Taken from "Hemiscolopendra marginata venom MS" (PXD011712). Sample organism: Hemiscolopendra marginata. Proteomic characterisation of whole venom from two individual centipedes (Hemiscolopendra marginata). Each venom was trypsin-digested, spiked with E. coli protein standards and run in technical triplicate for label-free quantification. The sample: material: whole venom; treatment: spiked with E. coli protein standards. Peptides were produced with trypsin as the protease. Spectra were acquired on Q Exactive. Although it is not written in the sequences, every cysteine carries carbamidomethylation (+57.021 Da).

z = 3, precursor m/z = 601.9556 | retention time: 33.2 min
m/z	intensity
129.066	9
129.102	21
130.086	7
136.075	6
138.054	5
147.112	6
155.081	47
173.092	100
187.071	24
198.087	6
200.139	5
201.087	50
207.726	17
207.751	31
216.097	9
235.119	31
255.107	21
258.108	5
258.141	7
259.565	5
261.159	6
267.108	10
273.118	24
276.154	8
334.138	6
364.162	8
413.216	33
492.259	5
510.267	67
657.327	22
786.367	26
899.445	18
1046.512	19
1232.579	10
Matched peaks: y1 at 147.112, y2 at 276.154, y3 at 413.216, y4 at 510.267, y5 at 657.327, y6 at 786.367, y7 at 899.445, y8 at 1046.512, y10 at 1232.579, b2 at 201.087, b3 at 258.108, y1-H2O at 129.102, y1-NH3 at 130.086, y2-H2O at 258.141, y4-H2O at 492.259, a2 at 173.092, int(EG) at 187.071, int(SQ-H2O) at 198.087, int(SQ) at 216.097, int(PH) at 235.119, int(GSQ-H2O) at 255.107, int(FL) at 261.159, int(HE) at 267.108, int(GSQ) at 273.118, int(GEF) at 334.138, int(PHE) at 364.162
Best match: AEGSQVGEFLEFPHEK
Certainty: secure
Molecular formula: C81H118N20O27 | Calculated monoisotopic mass: 1802.8475 Da | Explained intensity: 81% | Bonds covered: 11 of 15 | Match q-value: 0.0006 | From protein: Venom protein (A0A646QEW7) | Protein positions: 162-177 | Neutral mass: 1802.845 Da